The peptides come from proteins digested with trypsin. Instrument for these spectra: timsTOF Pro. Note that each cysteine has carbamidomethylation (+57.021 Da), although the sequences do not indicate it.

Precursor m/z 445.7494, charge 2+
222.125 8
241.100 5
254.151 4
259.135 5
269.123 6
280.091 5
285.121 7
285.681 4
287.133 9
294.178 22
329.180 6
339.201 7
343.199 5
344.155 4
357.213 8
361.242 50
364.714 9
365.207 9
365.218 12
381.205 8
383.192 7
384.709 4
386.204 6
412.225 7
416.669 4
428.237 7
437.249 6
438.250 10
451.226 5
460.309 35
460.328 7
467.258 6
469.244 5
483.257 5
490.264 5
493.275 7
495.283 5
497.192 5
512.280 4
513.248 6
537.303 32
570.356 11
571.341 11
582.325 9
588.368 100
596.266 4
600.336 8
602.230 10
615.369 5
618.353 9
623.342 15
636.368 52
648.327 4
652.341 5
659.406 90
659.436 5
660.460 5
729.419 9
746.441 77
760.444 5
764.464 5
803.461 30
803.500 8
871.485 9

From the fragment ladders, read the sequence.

Precursor m/z 445.7494 at 2+ works out to 889.484 Da neutral mass.

Starting from water plus a proton (19.018), the y series reads from the C-terminus:
y 361.242: +342.224 = residues left unassigned
y 460.309: +99.067 = V
y 588.368: +128.059 = Q
y 659.406: +71.038 = A
y 746.441: +87.035 = S
y 803.461: +57.020 = G
The whole peptide (MH+) lies 87.03 above the last y ion, matching S

Combined: SGSAQV[342.224]. These steps give only the mass of each gap.

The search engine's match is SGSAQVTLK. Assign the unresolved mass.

342.224: TLK, 342.227 by calculation
Its calculated mass is 889.487 Da, and the precursor gives 889.484.

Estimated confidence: secure, 99%
Explained peaks: 588.368 [y5], 659.406 [y6], 746.441 [y7], 361.242 [y3], 460.309 [y4], 803.461 [y8], 570.356 [y5-H2O], 571.341 [y5-NH3], 364.714 [y7-H2O(2+)], 365.207 [y7-NH3(2+)], 729.419 [y7-NH3], 287.133 [internal-SAQ], 285.121 [b4-H2O], 386.204 [internal-SAQV], 269.123 [internal-SAQ-H2O], 329.180 [internal-QVT], 344.155 [internal-GSAQ], 285.681 [y5-H2O(2+)]